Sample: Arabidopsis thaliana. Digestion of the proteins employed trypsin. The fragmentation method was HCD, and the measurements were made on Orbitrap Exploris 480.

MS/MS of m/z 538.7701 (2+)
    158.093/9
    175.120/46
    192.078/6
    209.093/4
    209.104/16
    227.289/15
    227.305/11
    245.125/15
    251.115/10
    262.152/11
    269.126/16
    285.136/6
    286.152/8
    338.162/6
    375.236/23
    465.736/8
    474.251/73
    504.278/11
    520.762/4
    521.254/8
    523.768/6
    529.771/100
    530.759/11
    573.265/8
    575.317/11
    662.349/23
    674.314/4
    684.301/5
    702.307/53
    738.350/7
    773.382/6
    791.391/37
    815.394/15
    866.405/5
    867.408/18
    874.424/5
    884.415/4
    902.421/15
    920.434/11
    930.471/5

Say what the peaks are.
175.12 → y1
262.15 → y2
375.24 → y3
504.28 → y4
575.32 → y5
662.35 → y6
791.39 → y7
474.25 → y8++
286.15 → b2
573.27 → b5
702.31 → b6
815.39 → b7
902.42 → b8
158.09 → y1-NH3
245.13 → y2-NH3
773.38 → y7-H2O
930.47 → y8-NH3
465.74 → y8-NH3++
269.13 → b2-NH3
684.30 → b6-H2O
884.42 → b8-H2O
674.31 → a6
874.42 → a8
529.77 → precursor-H2O++

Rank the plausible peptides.
ERESAEISR, 99%

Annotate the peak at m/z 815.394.
The peak at m/z 815.394 is the ion b7, which here means the first 7 residues (ERESAEI), charge 1+.

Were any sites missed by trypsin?
Cleavage did not occur after R2; the total is 1.

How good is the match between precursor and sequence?
Calc. m/z 538.7702, error -0.1 ppm.